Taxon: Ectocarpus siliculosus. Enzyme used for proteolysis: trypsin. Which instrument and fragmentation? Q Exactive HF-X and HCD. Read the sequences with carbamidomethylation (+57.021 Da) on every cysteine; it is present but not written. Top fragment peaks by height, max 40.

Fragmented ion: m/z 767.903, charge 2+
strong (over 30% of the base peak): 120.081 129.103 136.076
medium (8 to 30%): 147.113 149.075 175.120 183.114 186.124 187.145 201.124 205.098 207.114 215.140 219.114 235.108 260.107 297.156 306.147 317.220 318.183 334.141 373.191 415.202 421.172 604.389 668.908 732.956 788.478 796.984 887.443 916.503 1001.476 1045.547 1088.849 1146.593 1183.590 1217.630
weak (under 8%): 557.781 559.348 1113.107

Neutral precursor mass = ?
Computed: 1533.791 Da. Method: (m/z − 1.00728) × 2.

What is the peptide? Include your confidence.
- FGLATEEDILEGLK (secure)

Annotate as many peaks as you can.
* 120.081 = immonium F
* 129.103 = y_1-H2O
* 147.113 = y_1
* 205.098 = b_2
* 317.220 = y_3
* 318.183 = b_3
* 559.348 = y_5
* 916.503 = y_8
* 1045.547 = y_9
* 1146.593 = y_10
* 1217.630 = y_11

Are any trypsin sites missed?
Missed sites: 0.

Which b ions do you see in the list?
b2 and b3.

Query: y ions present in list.
y1, y3, y5, y8, y9, y10 and y11.